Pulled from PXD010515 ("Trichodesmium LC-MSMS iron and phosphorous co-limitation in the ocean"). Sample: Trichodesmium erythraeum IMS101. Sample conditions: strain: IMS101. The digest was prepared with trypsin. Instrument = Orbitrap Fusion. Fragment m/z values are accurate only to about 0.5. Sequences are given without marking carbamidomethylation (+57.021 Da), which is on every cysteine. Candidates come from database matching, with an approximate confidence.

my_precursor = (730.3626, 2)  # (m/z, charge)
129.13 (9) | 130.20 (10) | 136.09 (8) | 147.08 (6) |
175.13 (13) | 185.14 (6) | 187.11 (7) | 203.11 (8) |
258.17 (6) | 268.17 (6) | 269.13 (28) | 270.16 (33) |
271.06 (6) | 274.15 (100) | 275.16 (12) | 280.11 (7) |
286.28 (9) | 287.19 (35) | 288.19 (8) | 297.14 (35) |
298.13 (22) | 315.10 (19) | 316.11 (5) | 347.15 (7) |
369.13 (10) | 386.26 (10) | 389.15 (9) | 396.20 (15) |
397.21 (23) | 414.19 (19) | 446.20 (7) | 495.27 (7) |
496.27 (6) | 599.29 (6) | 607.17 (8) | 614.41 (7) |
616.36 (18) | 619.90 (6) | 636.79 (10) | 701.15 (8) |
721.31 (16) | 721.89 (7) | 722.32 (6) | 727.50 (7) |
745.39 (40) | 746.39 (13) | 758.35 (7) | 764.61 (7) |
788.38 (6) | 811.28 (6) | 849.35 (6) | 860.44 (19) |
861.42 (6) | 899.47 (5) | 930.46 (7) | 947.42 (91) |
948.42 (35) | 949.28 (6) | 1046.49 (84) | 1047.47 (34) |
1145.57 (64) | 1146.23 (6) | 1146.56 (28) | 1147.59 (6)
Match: QWVVSDENLDVR, 0.99
Modifications: none
Elemental formula: C63H98N18O22
Error: +0.2 ppm
Share of listed intensity explained: 66%
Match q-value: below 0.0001
Protein's organism: Trichodesmium erythraeum
Annotated peaks: 175.13 (y1+), 274.15 (y2+), 287.19 (a2+), 297.14 (b2-H2O+), 315.10 (b2+), 386.26 (a3+), 389.15 (y3+), 396.20 (b3-H2O+), 397.21 (b3-NH3+), 414.19 (b3+), 495.27 (b4-H2O+), 599.29 (y5-NH3+), 616.36 (y5+), 721.31 (p-H2O++), 727.50 (y6-H2O+), 745.39 (y6+), 746.39 (y6+ isotope), 860.44 (y7+), 861.42 (y7+ isotope), 947.42 (y8+), 948.42 (y8+ isotope), 1046.49 (y9+), 1047.47 (y9+ isotope), 1145.57 (y10+)